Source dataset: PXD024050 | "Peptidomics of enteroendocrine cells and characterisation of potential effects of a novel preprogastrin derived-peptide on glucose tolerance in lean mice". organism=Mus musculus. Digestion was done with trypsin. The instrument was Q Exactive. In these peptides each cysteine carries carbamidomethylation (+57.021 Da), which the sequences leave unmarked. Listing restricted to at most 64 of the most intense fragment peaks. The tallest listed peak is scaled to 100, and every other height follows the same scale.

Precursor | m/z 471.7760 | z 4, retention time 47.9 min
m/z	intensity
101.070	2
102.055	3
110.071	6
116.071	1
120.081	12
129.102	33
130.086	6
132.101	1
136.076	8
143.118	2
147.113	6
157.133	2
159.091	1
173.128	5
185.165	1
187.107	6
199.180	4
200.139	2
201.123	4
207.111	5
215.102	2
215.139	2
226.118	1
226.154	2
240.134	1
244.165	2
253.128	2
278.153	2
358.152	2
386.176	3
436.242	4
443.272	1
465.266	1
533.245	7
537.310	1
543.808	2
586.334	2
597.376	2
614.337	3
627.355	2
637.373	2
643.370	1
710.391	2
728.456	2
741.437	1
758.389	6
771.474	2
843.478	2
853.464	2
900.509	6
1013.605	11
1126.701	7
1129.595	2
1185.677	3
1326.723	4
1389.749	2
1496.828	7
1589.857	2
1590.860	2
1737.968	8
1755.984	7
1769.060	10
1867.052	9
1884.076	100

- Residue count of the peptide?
  A total of 15 residues.

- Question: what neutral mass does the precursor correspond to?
  1883.075 Da, i.e. (m/z − 1.00728) × 4.

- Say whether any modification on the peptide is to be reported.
  No.

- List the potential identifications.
  DNRFPKILENLRLQK
Posterior probability: 0.99

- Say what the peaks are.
  147.113 [y1], 771.474 [y6], 1013.605 [y8], 1126.701 [y9], 1769.060 [y14], 386.176 [b3], 533.245 [b4], 758.389 [b6], 436.242 [b7++], 1496.828 [b12], 537.310 [b13+++], 1737.968 [b14], 129.102 [y1-H2O], 130.086 [y1-NH3], 741.437 [y12-NH3++], 853.464 [b7-H2O], 1884.076 [p], 101.070 [Imm-Q], 102.055 [Imm-E], 120.081 [Imm-F]

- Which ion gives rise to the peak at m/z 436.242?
  The m/z 436.242 peak is b7++, meaning the first 7 residues (DNRFPKI), charge 2+.

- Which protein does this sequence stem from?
  Creatine kinase U-type, mitochondrial (Ckmt1, P30275), residues 339 to 353.

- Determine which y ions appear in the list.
  y1, y6, y8, y9 and y14.